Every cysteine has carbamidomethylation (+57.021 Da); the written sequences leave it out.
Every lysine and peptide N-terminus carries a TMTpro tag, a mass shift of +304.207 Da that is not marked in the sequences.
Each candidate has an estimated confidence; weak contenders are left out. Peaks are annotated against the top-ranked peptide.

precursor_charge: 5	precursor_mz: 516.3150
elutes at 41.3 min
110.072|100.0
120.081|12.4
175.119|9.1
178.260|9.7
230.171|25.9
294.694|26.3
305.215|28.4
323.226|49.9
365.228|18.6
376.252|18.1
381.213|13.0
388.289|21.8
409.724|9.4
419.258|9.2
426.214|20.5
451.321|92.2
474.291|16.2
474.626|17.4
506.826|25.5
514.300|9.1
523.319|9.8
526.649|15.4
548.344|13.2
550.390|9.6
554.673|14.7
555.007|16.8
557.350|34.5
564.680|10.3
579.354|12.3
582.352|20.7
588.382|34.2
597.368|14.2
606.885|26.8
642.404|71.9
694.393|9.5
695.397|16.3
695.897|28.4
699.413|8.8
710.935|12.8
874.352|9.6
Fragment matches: 451.32 is y1 | 588.38 is y2 | 294.69 is y2^2+ | 579.35 is y7^2+ | 376.25 is b1 | 523.32 is b2 | 506.83 is b4^2+ | 557.35 is b5^2+ | 606.89 is b6^2+ | 642.40 is b7^2+ | 710.94 is b8^2+ | 474.29 is b8^3+ | 554.67 is b10^3+ | 699.41 is y3-NH3 | 514.30 is y6-NH3^2+ | 548.34 is b5-H2O^2+ | 110.07 is imm(H) | 120.08 is imm(F) | 305.22 is whole tag | 474.63 is b8^3+ M+1 | 555.01 is b10^3+ M+1
Leading candidate: AFGKTVAHIQTVQHK, probability 0.99
Modifications: only the fixed ones
Formula: C99[13C]21H196N26[15N]6O29
Calculated mass: 2576.5373 Da
Precursor error: +0.5 ppm
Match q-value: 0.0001
From protein: Long-chain specific acyl-CoA dehydrogenase, mitochondrial (Acadl, P51174)
Residues: 319-333
Organism: Mus musculus
Measured neutral mass: 2576.539 Da
Stretches of unproven order: G3-K4, I9-Q10, T11-Q13

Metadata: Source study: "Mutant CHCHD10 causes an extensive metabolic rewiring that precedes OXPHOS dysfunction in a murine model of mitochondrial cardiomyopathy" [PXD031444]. Source species: Mus musculus. Conditions of this sample: material: heart. The proteins were cleaved with trypsin. The measurements used Orbitrap Fusion Lumos as the mass spectrometer and HCD for fragmentation.